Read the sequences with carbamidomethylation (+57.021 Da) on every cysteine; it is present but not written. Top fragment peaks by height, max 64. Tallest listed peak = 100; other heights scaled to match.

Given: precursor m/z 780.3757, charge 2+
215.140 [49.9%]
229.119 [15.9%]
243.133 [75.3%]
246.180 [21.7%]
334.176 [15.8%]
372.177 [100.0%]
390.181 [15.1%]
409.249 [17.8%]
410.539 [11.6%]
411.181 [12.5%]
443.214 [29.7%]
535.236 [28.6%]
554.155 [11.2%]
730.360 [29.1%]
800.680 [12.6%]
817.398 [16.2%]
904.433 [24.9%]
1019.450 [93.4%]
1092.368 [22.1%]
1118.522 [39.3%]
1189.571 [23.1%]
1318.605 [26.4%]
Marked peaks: [(730.360, "y6"), (817.398, "y7 +S"), (904.433, "y8 +S"), (243.133, "b2 +LE"), (372.177, "b3 +E"), (443.214, "b4 +A"), (215.140, "a2"), (229.119, "LD internal")]
Sequence: LEEAVNSSPEELDK
Conf.: 90%
Competing matches: n/a
Precursor error: +0.4 ppm | Share of listed intensity explained: 49% | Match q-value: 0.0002 | Neutral mass: 1558.737 Da | Order not fixed by the main ion series: L1-E2, V5-N6, P9-K14

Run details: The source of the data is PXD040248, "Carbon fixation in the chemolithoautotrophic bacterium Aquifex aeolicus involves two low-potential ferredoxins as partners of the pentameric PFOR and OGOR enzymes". Species: Aquifex aeolicus. Sample conditions: strain: VF5; material: cells; medium: SME mineral medium with thiosulfate under H2/CO2; time: late exponential phase; extract: total protein extract (5% SDS), S-Trap digestion. Cleaved with trypsin. The measurements used Q Exactive as the mass spectrometer and HCD for fragmentation.